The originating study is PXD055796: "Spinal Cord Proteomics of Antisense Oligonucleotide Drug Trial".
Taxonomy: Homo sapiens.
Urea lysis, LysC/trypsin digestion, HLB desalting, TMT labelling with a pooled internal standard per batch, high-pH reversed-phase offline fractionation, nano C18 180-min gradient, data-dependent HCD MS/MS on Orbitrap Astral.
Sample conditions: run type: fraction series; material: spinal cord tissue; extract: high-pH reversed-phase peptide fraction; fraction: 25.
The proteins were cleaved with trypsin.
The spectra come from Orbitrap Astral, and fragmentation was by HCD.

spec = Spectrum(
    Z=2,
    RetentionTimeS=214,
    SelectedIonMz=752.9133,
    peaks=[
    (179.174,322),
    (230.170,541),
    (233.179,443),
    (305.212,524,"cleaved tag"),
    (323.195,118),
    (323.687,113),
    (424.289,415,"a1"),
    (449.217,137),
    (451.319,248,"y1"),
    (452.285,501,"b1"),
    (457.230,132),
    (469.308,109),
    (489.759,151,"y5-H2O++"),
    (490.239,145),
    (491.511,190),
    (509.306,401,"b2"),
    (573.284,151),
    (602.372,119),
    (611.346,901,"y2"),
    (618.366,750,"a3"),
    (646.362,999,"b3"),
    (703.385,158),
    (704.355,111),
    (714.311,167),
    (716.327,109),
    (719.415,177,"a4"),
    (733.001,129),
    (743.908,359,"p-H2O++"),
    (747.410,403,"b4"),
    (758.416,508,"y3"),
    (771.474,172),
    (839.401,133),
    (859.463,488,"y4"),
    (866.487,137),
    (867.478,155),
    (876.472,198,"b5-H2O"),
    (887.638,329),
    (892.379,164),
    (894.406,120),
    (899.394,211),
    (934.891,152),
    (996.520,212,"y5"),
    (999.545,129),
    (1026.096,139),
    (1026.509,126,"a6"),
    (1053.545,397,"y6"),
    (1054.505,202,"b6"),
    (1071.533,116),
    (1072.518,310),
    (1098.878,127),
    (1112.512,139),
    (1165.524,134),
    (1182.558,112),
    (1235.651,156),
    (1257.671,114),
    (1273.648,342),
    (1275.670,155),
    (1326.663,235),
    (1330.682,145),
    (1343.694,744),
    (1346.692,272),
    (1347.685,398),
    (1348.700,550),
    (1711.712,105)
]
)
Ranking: {"[TMTpro]-FGHTFC[Carbamidomethyl]K[TMTpro]": "very high"}
PTMs: a TMTpro tag on the N-terminus, carbamidomethylation on C6 and a TMTpro tag on K7
Mass error: -2.2 ppm
Backbone bonds with an ion: 6 of 6
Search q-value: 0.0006